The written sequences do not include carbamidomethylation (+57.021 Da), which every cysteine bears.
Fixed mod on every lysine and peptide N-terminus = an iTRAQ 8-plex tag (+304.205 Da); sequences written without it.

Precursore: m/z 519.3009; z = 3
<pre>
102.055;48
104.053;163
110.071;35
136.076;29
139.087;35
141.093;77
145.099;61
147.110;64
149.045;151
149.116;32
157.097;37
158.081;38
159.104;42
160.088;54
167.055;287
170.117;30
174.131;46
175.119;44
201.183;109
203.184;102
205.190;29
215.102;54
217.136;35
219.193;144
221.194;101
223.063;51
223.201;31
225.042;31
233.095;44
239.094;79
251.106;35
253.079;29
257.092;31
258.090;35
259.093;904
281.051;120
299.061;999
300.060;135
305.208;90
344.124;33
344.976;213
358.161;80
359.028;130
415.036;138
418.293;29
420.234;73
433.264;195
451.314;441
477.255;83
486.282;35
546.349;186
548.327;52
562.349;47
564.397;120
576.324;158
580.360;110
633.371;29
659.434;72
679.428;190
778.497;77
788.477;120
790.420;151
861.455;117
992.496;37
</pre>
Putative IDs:
#1 DGVVDAMIK (high)
Monoisotopic mass: 1554.8901 Da; Mass error: -5.9 ppm; Share of listed intensity explained: 20%; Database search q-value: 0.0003; Neutral mass: 1554.881 Da; Residues the ladder does not order: V4-D5
What each peak is:
- imm. M, 104.053
- tag ion, 305.208
- b1, 420.234
- y1, 451.314
- b2, 477.255
- a3, 548.327
- y2, 564.397
- b3, 576.324
- b5, 790.420
- b6, 861.455
- b7, 992.496

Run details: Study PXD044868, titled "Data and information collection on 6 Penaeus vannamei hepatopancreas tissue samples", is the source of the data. This sample is of Penaeus vannamei origin. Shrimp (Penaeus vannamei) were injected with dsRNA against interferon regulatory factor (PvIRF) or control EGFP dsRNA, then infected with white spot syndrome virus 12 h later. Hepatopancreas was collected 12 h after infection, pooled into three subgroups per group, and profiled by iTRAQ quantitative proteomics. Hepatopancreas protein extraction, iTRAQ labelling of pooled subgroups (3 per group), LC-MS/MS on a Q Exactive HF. Conditions of this sample: material: hepatopancreas; treatment: white spot syndrome virus infection; time: 12 h post infection. Proteolysis was carried out with trypsin. The mass spectrometer used for acquisition was Q Exactive HF.